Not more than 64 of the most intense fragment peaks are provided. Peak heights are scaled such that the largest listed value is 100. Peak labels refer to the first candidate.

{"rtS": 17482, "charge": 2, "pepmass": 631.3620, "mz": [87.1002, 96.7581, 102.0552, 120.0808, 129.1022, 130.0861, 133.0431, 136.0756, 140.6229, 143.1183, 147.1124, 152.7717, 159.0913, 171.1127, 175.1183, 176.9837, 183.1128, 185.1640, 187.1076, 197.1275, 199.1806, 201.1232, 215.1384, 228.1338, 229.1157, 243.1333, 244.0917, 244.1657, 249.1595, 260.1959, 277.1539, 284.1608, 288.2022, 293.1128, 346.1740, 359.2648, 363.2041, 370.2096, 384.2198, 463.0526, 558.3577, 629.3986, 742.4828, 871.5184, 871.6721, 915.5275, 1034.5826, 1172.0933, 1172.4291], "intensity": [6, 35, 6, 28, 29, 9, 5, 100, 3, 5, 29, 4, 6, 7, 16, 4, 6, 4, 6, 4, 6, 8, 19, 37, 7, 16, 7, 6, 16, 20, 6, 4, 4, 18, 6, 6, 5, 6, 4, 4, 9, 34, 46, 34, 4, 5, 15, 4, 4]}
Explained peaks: y1 +K at 147.1124, y2 +L at 260.1959, y3 +V at 359.2648, y5 +QA at 558.3577, y6 +A at 629.3986, y7 +L at 742.4828, y8 +E at 871.5184, y9 +Y at 1034.5826, b3 +GGL at 228.1338, y1-H2O at 129.1022, y1-NH3 at 130.0861, int(GL-CO) at 143.1183, int(GL) at 171.1127, int(EL-CO) at 215.1384, int(EL) at 243.1333, int(LY-CO) at 249.1595, int(LY) at 277.1539, int(YE) at 293.1128, int(AQAV) at 370.2096, int(LAQA) at 384.2198, E immonium at 102.0552, Y immonium at 136.0756
Best candidate: GGLYELAQAVLK, probability 0.99
PTMs: none; Formula: C58H96N14O17; Calculated monoisotopic mass: 1260.7078 Da; Error: +1.3 ppm; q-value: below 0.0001; Source protein: Dyp-type peroxidase (TRIADDRAFT_20245, B3RLX2); Order not shown by the fragments: G1-L3, Q8-A9

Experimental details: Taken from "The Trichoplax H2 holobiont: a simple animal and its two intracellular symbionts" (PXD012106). organism=Trichoplax sp. H2. Conditions of this sample: material: whole animals. Digest: trypsin. Instrument: Q Exactive; fragmentation: HCD.